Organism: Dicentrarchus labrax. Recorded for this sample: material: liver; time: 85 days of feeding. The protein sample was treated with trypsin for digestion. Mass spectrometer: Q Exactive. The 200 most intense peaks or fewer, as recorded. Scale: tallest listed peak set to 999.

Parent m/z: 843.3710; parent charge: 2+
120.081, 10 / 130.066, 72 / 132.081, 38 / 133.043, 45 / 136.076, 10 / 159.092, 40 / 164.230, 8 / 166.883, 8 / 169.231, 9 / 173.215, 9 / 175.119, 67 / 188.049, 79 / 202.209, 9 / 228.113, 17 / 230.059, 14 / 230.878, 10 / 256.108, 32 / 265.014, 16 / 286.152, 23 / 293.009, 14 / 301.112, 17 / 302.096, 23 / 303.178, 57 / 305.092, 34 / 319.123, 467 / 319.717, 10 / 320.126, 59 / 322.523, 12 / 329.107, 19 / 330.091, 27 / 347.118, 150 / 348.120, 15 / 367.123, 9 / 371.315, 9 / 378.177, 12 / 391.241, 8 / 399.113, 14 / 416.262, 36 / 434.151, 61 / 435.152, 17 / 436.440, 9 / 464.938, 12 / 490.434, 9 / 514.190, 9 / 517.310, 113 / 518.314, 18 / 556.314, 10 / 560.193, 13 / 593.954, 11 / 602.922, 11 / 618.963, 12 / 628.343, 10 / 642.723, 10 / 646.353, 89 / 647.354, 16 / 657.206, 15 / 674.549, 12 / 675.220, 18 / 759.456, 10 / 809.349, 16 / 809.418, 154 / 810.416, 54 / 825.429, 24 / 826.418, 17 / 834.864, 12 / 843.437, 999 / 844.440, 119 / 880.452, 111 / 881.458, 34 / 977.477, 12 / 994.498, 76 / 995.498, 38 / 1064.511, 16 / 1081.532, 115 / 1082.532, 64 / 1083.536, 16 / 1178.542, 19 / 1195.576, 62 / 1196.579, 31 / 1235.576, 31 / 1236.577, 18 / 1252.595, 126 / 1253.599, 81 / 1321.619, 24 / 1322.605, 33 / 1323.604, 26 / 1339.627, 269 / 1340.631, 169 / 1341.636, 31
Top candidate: C[+57.0215]WSGNSNAYETIQR
Certainty: confident, 99%
Modified residues: carbamidomethylation on C1
Monoisotopic mass: 1684.7264 Da
Precursor error: +0.6 ppm
Bond coverage: 12 of 13
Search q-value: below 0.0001
Residues the ladder does not order: C1-W2
Matched peaks: 133.043 is a1 | 136.076 is imm Y | 159.092 is imm W | 175.119 is y1 | 286.152 is y2-NH3 | 303.178 is y2 | 319.123 is a2 | 320.126 is a2 iso1 | 329.107 is b2-H2O | 347.118 is b2 | 348.120 is b2 iso1 | 416.262 is y3 | 434.151 is b3 | 435.152 is b3 iso1 | 517.310 is y4 | 518.314 is y4 iso1 | 628.343 is y5-H2O | 646.353 is y5 | 647.354 is y5 iso1 | 675.220 is b6-NH3 | 809.418 is y6 | 810.416 is y6 iso1 | 834.864 is prec-NH3^2 | 880.452 is y7 | 881.458 is y7 iso1 | 977.477 is y8-NH3 | 994.498 is y8 | 995.498 is y8 iso1 | 1064.511 is y9-NH3 | 1081.532 is y9 | 1082.532 is y9 iso1 | 1083.536 is y9 iso2 | 1178.542 is y10-NH3 | 1195.576 is y10 | 1196.579 is y10 iso1 | 1235.576 is y11-NH3 | 1236.577 is y11-NH3 iso1 | 1252.595 is y11 | 1253.599 is y11 iso1 | 1321.619 is y12-H2O | 1322.605 is y12-NH3 | 1323.604 is y12-NH3 iso1 | 1339.627 is y12 | 1340.631 is y12 iso1 | 1341.636 is y12 iso2